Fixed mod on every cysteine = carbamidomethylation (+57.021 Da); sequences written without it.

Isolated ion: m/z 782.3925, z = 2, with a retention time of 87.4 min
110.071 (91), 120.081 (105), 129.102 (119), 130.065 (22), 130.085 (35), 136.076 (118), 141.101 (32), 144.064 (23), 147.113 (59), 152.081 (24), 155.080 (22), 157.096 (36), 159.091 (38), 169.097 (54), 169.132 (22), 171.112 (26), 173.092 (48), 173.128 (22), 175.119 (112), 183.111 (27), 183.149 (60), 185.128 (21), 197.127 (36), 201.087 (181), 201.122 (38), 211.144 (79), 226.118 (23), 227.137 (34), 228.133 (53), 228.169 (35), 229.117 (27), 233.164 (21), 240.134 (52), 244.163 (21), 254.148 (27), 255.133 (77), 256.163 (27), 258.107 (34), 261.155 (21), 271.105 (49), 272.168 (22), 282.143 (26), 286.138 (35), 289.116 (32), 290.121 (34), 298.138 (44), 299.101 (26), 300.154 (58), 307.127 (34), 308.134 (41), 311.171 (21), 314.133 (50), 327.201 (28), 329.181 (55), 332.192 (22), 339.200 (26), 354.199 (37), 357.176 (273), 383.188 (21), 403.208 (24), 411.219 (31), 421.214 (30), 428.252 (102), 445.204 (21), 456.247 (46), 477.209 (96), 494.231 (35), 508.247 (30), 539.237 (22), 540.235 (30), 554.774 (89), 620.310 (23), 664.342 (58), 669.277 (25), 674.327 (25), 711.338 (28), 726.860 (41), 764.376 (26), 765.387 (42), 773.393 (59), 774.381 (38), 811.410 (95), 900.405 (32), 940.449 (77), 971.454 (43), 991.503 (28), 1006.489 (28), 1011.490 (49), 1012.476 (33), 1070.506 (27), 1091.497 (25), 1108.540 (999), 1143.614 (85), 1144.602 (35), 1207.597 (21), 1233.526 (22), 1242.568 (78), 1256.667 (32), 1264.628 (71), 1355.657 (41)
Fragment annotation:
175.119: y1+ +R
494.231: y3+ +W(+31.99)T
664.342: y5+ +GI
811.410: y6+ +F
940.449: y7+ +E
1011.490: y8+ +A
1108.540: y9+ +P
554.774: y9++
1207.597: y10+ +V
1264.628: y11+ +G
201.087: b2+ +AE
300.154: b3+ +V
357.176: b4+ +G
456.247: b5+ +V
477.209: y3-NH3+
282.143: b3-H2O+
173.092: a2+
329.181: a4+
428.252: a5+
773.393: p-H2O++
129.102: VG-CO internal
141.101: PA-CO internal
157.096: VG internal
169.097: PA internal
169.132: VP-CO internal
171.112: GI internal
197.127: VP internal
201.122: EV-CO internal
229.117: EV internal
254.148: GVP internal
256.163: VGV internal
286.138: EVG internal
298.138: PAE internal
445.204: PAEF internal
120.081: immonium F
159.091: immonium W
Possible peptides:
1) AEVGVPAEFGIW(+31.99)TR | 90%
Mods: dioxidation on W12; Calculated mass: 1562.7729 Da; Bond coverage: 10 of 13; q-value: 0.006; Precursor neutral mass: 1562.770 Da; Residues whose order the peaks leave open: A1-E2, G10-I11, W12-T13

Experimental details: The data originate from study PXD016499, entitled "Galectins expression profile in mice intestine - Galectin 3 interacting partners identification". Taxonomy: Mus musculus. Protease for the digest: trypsin. Fragmentation mode: HCD.